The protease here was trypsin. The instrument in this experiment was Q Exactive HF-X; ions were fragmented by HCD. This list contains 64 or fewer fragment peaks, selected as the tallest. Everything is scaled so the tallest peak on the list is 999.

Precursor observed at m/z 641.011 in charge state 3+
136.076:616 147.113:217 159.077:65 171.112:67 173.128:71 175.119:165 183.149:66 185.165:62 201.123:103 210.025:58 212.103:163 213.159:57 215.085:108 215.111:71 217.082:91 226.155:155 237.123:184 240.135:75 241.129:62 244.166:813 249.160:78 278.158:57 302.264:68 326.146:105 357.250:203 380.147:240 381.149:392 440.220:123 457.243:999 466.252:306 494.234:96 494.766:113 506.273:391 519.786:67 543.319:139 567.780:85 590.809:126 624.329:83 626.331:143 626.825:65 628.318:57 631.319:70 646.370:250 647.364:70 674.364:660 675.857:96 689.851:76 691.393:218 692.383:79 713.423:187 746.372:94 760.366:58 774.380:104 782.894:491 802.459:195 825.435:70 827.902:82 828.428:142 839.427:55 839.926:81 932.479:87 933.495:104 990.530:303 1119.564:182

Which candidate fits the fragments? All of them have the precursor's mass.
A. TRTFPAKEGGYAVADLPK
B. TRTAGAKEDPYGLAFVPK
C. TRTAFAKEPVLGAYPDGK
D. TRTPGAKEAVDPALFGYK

Selected: A, TRTFPAKEGGYAVADLPK.

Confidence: 99%
Assigned peaks:
136.08  immonium Y
147.11  y1
171.11  AV internal
226.16  y2-H2O
241.13  b2-NH3
244.17  y2
357.25  y3
457.24  b8-H2O^2
466.25  b8^2
494.77  b9^2
506.27  b4
543.32  y5
624.33  y12^2
631.32  b12-H2O^2
646.37  a6
674.36  b6
689.85  b13^2
713.42  y7
774.38  b15-NH3^2
782.89  b15^2
802.46  b7
839.43  b16^2
839.93  b16^2+i
933.50  y9
990.53  y10
1119.56  y11